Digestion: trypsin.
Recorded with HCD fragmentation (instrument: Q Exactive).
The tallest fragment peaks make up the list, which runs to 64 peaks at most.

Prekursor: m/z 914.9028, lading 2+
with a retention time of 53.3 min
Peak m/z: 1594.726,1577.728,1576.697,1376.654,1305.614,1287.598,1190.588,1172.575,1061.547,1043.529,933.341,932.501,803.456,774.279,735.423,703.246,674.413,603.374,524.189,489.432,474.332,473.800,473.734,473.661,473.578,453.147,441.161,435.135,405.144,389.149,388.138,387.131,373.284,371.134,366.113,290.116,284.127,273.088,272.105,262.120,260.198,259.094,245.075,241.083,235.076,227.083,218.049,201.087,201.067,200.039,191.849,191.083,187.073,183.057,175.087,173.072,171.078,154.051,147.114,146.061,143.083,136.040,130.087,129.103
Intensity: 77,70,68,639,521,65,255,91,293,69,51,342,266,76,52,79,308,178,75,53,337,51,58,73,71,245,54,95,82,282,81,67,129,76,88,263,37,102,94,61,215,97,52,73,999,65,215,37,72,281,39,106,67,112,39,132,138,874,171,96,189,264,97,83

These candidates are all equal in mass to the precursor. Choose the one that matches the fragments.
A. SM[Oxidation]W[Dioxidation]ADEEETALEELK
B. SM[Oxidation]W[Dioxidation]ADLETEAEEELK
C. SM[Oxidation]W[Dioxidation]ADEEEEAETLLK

Answer: C, SM[Oxidation]W[Dioxidation]ADEEEEAETLLK. Matched b and y ions stand at 12 for A, 9 for B and 16 for C.

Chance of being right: 0.90
Explained peaks:
y1-H2O: 129.10
y1-NH3: 130.09
y1: 147.11
b2-CH4SO: 171.08
AD internal: 187.07
EA internal: 201.09
b2: 235.08
EE-H2O internal: 241.08
EE internal: 259.09
y2: 260.20
W[Dioxidation]A-CO internal: 262.12
W[Dioxidation]A internal: 290.12
M[Oxidation]W[Dioxidation] internal: 366.11
y3: 373.28
EEE internal: 388.14
b3-CH4SO: 389.15
W[Dioxidation]AD internal: 405.14
b3-H2O: 435.14
b3: 453.15
y4: 474.33
b4: 524.19
y5: 603.37
y6: 674.41
y7: 803.46
y8: 932.50
y9-H2O: 1043.53
y9: 1061.55
y10-H2O: 1172.58
y10: 1190.59
y11-H2O: 1287.60
y11: 1305.61
y12: 1376.65
y13: 1594.73